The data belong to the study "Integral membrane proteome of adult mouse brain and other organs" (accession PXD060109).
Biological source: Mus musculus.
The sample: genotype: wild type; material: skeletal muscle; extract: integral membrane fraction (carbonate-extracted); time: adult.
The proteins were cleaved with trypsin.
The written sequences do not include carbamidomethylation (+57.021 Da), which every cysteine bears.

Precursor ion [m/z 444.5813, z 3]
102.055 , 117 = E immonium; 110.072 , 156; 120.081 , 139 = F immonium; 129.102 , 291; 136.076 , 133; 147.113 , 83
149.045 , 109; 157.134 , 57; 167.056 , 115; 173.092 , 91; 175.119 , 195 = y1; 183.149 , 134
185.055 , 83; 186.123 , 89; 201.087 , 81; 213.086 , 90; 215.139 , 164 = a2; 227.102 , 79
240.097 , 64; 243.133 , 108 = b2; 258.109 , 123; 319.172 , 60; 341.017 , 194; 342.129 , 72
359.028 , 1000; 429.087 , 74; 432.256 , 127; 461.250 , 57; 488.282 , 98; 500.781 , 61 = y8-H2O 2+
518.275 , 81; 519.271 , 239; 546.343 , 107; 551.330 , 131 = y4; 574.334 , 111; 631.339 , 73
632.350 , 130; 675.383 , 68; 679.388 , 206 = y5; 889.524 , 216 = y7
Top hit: IEAEPIQFTKR
Confidence in the match: 0.99
Close rivals: none found
Calculated mass: 1330.7245 Da | Mass error: -1.8 ppm | Intensity explained: 24% | Bonds covered: 5 of 10 | Protein match: Titin (Ttn, A2ASS6) | Location: 9717-9727 | Observed mass: 1330.722 Da | Order not shown by the fragments: I1-E2, A3-E4, P5-I6, F8-K10